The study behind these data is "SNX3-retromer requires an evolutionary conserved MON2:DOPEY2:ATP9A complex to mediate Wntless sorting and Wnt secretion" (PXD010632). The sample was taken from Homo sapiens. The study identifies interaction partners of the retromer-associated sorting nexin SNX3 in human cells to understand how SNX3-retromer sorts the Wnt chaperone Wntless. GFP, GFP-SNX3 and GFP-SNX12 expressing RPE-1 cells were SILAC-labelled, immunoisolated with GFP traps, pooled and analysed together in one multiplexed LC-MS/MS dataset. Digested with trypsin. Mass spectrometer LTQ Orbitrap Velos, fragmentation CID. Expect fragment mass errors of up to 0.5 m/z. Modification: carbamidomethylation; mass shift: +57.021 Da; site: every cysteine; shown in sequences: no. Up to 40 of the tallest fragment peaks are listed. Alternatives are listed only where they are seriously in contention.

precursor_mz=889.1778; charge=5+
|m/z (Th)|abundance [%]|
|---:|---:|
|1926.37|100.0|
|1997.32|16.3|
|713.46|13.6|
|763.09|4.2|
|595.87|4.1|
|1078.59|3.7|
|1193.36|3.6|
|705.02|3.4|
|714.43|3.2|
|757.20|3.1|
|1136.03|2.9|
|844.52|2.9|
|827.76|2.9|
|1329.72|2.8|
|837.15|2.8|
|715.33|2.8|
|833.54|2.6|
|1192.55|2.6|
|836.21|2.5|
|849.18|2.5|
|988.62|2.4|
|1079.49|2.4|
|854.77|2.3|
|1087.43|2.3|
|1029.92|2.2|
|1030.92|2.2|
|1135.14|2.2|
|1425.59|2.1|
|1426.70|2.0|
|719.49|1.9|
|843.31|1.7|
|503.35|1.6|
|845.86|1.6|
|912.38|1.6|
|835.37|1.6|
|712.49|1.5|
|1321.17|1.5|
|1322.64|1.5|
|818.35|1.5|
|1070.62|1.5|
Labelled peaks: {"y13+": 1425.59, "y13++": 713.46, "y15++": 844.52, "y18++": 1029.92, "y19++": 1087.43, "b23++": 1329.72, "y13+ M+1": 1426.70}
Interpretation: IGDTCDNNQDIDEDGHQNNLDNCPYVPNANQADHDK(+8)DGK(+8) [about even]